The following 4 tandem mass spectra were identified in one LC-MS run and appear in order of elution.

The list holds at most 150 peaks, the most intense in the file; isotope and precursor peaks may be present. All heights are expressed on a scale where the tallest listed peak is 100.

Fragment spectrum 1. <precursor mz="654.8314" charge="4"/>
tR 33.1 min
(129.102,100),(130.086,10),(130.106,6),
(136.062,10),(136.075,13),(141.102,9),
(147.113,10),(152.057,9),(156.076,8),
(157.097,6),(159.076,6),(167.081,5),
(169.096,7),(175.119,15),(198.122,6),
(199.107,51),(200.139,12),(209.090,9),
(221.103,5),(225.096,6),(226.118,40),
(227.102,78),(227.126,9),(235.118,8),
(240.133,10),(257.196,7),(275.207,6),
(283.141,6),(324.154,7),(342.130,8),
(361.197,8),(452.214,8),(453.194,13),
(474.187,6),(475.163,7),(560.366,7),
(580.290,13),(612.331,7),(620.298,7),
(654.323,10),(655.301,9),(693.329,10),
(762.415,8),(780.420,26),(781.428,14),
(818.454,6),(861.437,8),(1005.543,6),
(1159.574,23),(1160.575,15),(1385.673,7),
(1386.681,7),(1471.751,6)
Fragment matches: y1 +K = 147.113; y2 +K = 275.207; y5 +TIA = 560.366; y7 +EE = 818.454; y10 +PED = 1159.574; y10^2 = 580.290; y12 +PE = 1385.673; y12^2 = 693.329; b2 +KK = 257.196; b2^2 = 129.102; b5 +EPE = 612.331; b7 +PA = 780.420; b9 +PQ = 1005.543; y1-NH3 = 130.086; b7-H2O = 762.415; internal-PEP = 324.154; internal-PED = 342.130; internal-PQPE = 452.214; internal-EPEP = 453.194; internal-DEET = 475.163; internal-PEPAPQ = 620.298; b7 iso1 = 781.428; y10 iso1 = 1160.575; y12 iso1 = 1386.681
Possible sequences:
#1 KKEPEPAPQPEPEPEDEETIAKK, 90%
Elemental formula: C114H182N28O42; Theoretical neutral mass: 2615.2966 Da; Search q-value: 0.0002; Stretches of unproven order: E3-E5, P6-A7, P8-Q9, P10-E11, P12-E13, P14-D16, T19-A21

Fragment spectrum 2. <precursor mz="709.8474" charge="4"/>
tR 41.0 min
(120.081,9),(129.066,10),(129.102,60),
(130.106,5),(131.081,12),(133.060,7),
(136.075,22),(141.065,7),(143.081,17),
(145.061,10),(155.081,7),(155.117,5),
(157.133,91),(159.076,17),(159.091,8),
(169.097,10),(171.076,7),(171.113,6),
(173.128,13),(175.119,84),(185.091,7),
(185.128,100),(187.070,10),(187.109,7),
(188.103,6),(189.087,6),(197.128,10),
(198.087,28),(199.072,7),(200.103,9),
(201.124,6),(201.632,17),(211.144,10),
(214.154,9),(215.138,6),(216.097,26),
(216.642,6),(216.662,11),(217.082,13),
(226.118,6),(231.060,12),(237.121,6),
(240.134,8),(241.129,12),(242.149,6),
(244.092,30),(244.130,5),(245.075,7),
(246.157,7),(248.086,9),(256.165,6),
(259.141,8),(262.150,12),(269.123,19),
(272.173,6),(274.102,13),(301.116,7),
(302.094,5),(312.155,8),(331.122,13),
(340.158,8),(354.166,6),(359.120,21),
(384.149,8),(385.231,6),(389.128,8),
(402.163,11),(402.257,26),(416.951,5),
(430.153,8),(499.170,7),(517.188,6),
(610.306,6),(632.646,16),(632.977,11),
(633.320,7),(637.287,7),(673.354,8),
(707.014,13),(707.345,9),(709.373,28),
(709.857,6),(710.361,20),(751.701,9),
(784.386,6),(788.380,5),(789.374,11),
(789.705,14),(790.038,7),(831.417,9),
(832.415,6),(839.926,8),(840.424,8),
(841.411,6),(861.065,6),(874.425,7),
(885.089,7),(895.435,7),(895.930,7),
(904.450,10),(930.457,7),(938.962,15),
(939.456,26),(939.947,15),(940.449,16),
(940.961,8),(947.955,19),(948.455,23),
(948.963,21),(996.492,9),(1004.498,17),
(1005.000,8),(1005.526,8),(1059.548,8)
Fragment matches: y1 +R = 175.119; y3 +AR = 402.257; y3^2 = 201.632; y4^2 +D = 259.141; y15^2 = 839.926; y16^2 +E = 904.450; y17^2 +S = 947.955; y18^2 +L = 1004.498; y21^3 +DDQ = 789.374; y24^3 +GSA = 861.065; b2 +LA = 185.128; b3 +A = 256.165; y3-NH3 = 385.231; y15-NH3^2 = 831.417; y16-H2O^2 = 895.435; y17-H2O^2 = 938.962; y17-NH3^2 = 939.456; a2 = 157.133; internal-AGS-H2O = 198.087; internal-AAG = 200.103; internal-AGS = 216.097; internal-SAD = 274.102; internal-GSAD = 331.122; internal-DDQ = 359.120; internal-SADD = 389.128; internal-ADDQ = 430.153; y21^3 iso1 = 789.705; y21^3 iso2 = 790.038; y15^2 iso1 = 840.424; y16-H2O^2 iso1 = 895.930; y17^2 iso1 = 948.455; y17^2 iso2 = 948.963; y18^2 iso1 = 1005.000
Possible sequences:
#1 LAAGSADDQLSESTETLRGSTTQDARR, 90%
Elemental formula: C112H190N38O48; Theoretical neutral mass: 2835.3595 Da; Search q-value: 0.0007; Stretches of unproven order: L1-A2, G4-A6, D7-Q9, S13-Q23, A25-R26

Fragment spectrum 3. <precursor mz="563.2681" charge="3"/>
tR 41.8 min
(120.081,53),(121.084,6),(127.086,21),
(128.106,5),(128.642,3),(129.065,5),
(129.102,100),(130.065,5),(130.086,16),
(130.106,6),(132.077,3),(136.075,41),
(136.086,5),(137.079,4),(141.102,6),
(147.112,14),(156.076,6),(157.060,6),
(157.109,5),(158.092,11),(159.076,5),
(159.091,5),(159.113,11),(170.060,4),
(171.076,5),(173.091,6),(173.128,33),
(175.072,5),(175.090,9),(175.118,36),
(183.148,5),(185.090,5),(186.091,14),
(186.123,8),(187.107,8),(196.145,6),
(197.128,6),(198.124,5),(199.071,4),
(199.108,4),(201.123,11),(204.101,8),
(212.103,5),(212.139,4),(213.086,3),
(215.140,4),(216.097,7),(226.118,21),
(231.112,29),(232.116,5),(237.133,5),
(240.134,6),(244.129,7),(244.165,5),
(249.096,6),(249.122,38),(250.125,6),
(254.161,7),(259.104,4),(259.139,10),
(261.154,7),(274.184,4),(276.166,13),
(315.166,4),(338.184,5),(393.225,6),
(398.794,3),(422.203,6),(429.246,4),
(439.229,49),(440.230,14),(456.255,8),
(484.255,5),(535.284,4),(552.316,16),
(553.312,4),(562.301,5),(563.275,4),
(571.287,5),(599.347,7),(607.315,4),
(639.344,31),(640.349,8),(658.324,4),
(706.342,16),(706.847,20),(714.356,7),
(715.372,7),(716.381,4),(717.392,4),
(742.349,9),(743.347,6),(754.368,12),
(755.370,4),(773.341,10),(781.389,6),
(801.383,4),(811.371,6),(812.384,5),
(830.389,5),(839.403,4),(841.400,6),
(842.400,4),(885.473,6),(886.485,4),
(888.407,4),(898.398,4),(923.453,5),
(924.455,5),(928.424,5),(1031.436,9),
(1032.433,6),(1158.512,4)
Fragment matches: y1 +R = 175.118; y2 +T = 276.166; y3 +Y = 439.229; y4 +L = 552.316; y5 +S = 639.344; y6 +D = 754.368; y7 +S = 841.400; y8 +S = 928.424; y10 +TE = 1158.512; y12^2 +PR = 706.342; y1-H2O = 157.109; y1-NH3 = 158.092; y2-NH3 = 259.139; y3-NH3 = 422.203; y4-NH3 = 535.284; b2-H2O = 259.104; b6-H2O = 742.349; b9-H2O = 1031.436; a2 = 249.122; imm. F = 120.081; imm. Y = 136.075; imm. F iso1 = 121.084; imm. Y iso1 = 137.079; a2 iso1 = 250.125; y3 iso1 = 440.230; y5 iso1 = 640.349; y12^2 iso1 = 706.847; b6-H2O iso1 = 743.347; y6 iso1 = 755.370; y7 iso1 = 842.400; b9-H2O iso1 = 1032.433
Possible sequences:
#1 EFPRTESSDSLYTR, 99%
Elemental formula: C72H110N20O27; Theoretical neutral mass: 1686.7849 Da; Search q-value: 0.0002; Stretches of unproven order: E1-F2, P3-R4, T5-E6

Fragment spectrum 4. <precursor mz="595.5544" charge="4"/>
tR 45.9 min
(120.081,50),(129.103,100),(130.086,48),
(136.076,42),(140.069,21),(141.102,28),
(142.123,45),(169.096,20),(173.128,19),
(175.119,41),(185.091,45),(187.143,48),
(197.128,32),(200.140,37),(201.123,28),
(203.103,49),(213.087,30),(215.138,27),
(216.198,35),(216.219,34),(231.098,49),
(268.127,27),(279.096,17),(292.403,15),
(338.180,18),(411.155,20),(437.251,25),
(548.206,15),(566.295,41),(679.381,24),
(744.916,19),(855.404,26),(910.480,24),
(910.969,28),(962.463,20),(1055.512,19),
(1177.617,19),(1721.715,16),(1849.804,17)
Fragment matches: y1 +R = 175.119; y2 +Y = 338.180; y3 +V = 437.251; y4 +E = 566.295; y5 +I = 679.381; y10 = 1177.617; y16^2 = 910.480; b2 +IT = 215.138; b2-H2O = 197.128; a2 = 187.143; imm. F = 120.081; imm. Y = 136.076
Possible sequences:
#1 ITTEDPANGFRPDTGKIEVYR, 90%
Elemental formula: C104H163N29O35; Theoretical neutral mass: 2378.1866 Da; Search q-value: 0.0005; Stretches of unproven order: I1-T2, T3-D5, P6-R11, P12-K16

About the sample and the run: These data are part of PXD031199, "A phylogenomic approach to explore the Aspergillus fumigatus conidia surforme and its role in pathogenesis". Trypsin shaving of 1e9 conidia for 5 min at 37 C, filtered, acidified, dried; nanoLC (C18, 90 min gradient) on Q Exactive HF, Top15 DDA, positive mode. Sample conditions: material: conidial surface peptides (trypsin shaving); medium: potato dextrose agar. Proteolytic enzyme: trypsin. The peptides were measured on Q Exactive HF.